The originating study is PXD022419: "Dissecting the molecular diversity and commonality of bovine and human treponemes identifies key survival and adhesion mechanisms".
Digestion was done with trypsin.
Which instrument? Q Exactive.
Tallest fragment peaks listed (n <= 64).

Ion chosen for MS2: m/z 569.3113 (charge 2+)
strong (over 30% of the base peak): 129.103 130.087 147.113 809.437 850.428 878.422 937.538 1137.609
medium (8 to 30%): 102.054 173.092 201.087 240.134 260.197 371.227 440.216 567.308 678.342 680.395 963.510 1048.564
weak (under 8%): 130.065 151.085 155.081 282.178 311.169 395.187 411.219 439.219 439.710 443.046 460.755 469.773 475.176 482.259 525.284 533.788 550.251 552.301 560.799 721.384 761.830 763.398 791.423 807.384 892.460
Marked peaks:
- y1, 147.11
- y2, 260.20
- y3, 411.22
- y5, 567.31
- y6, 680.40
- y7, 809.44
- y8, 937.54
- y9²⁺, 533.79
- b2, 201.09
- b8, 878.42
- b8²⁺, 439.71
- y1-H2O, 129.10
- y1-NH3, 130.09
- y7-H2O, 791.42
- y8-NH3²⁺, 460.76
- y9-H2O, 1048.56
- y9-NH3²⁺, 525.28
- b3-H2O, 311.17
- b4-H2O, 440.22
- a2, 173.09
- a8, 850.43
- precursor-NH3²⁺, 560.80
- precursor, 1137.61
- int KEL, 371.23
- imm. E, 102.05
Top hit: AEKELGVEIK with a sodium ion in place of a proton (+21.982 Da) (unlocalised)
Reliability: 0.90